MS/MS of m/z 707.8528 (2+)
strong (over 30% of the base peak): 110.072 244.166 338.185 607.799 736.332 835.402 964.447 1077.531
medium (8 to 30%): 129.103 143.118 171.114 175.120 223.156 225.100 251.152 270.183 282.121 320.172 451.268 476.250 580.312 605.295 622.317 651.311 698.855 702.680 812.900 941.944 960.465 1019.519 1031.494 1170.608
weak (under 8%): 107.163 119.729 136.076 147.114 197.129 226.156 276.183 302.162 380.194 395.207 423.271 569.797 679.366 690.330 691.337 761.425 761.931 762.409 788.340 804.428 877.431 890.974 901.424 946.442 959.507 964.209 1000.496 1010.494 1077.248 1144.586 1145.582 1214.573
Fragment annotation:
  175.120 y1+ +R
  476.250 y4+ +TAE
  605.295 y5+ +E
  736.332 y6+ +M
  835.402 y7+ +V
  964.447 y8+ +E
  1077.531 y9+ +L
  607.799 y10++ +H
  651.311 y11++ +S
  338.185 b3+ +LSH
  451.268 b4+ +L
  580.312 b5+ +E
  946.442 y8-H2O+
  320.172 b3-H2O+
  423.271 a4+
  698.855 precursor-H2O++
  223.156 internal HL-CO
  225.100 internal SH
  251.152 internal HL
  380.194 internal HLE
  110.072 H immonium
Candidates, best first:
- LSHLEVMETAER: fairly high
Molecular formula: C59H99N17O21S
Cleavages seen: 9 of 11
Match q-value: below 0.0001
Protein match: Purine nucleoside phosphorylase (DEACI_2543, A0A8S0W8U4)
Species: Acididesulfobacillus acetoxydans
Order taken from the database: T9-E11

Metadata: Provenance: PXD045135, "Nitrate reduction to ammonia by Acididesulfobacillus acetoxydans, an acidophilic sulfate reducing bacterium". Taxonomy: Acididesulfobacillus acetoxydans. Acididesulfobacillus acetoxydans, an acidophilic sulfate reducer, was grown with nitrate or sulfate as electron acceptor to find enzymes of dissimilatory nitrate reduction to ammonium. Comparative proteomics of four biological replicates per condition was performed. Sample conditions: strain: DSM 29876; material: cells; medium: anoxic basal medium with glycerol and yeast extract; time: mid-exponential phase; treatment: nitrate as electron acceptor (20 mM nitrate). Peptides were produced with trypsin as the protease. These are HCD spectra acquired on Orbitrap Exploris 480.